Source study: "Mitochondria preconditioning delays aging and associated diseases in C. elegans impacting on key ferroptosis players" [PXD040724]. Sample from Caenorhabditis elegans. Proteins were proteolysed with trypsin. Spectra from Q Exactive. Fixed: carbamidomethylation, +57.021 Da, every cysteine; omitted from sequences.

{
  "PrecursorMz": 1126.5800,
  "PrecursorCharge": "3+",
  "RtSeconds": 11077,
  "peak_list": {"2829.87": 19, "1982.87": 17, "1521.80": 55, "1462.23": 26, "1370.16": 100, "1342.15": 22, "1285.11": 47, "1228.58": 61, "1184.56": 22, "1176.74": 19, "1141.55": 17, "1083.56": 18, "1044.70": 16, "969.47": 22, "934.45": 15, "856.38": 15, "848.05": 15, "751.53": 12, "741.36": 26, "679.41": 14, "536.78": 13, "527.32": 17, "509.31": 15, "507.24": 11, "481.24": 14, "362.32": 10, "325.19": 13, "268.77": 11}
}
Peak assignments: 325.19 b4-H2O | 509.31 b6-H2O | 527.32 b6 | 679.41 b8-H2O | 741.36 y6 | 856.38 y7 | 934.45 y17^2 | 969.47 y8 | 1184.56 y22^2 | 1521.80 y14
Best hit: AGTLLAIGIISSGIQDACDPASALLLDHVQSDR
Match confidence: 60%
Other possibilities: n/a
Measured neutral mass: 3376.718 Da